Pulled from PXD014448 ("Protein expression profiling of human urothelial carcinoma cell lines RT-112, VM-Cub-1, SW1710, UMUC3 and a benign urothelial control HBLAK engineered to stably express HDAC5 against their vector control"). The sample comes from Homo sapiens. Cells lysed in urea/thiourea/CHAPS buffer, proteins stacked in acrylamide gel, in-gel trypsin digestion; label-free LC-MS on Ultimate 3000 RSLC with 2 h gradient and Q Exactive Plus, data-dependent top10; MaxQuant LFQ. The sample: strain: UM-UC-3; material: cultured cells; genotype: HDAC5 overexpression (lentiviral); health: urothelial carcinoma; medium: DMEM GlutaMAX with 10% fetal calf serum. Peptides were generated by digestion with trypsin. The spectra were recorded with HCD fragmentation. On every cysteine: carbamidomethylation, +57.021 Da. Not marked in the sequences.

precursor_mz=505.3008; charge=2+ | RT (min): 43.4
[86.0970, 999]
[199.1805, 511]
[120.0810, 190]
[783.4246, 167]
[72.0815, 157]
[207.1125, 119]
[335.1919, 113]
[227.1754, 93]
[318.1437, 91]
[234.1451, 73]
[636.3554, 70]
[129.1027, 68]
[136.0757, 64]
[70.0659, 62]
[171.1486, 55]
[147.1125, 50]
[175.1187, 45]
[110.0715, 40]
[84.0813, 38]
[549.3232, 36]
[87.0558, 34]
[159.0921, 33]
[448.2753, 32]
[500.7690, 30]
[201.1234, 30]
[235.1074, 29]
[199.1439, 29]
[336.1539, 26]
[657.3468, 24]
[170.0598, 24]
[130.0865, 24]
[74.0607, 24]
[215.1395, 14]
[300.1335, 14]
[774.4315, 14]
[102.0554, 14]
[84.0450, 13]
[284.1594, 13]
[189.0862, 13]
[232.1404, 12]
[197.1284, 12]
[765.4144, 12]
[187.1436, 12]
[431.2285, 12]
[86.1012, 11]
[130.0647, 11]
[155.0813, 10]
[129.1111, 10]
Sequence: LIFSTITSK
ID confidence: firm
Modifications: none
Share of listed intensity explained: 79%
Cleavages seen: 7 of 8
Protein: 26S proteasome regulatory subunit 6B (PSMC4, P43686)
Measured neutral mass: 1008.587 Da
Order taken from the database: none
Labelled peaks: 86.0970 -> imm. L/I, 199.1805 -> a2+, 120.0810 -> imm. F, 783.4246 -> y7+, 207.1125 -> internal FS-CO, 335.1919 -> y3+, 227.1754 -> b2+, 318.1437 -> internal FST-H2O, 234.1451 -> y2+, 636.3554 -> y6+, 129.1027 -> y1-H2O+, 147.1125 -> y1+, 84.0813 -> imm. K-NH3, 549.3232 -> y5+, 448.2753 -> y4+, 235.1074 -> internal FS, 336.1539 -> internal FST, 130.0865 -> y1-NH3+, 74.0607 -> imm. T, 215.1395 -> internal TI, 189.0862 -> internal ST, 197.1284 -> internal TI-H2O, 765.4144 -> y7-H2O+, 187.1436 -> internal TI-CO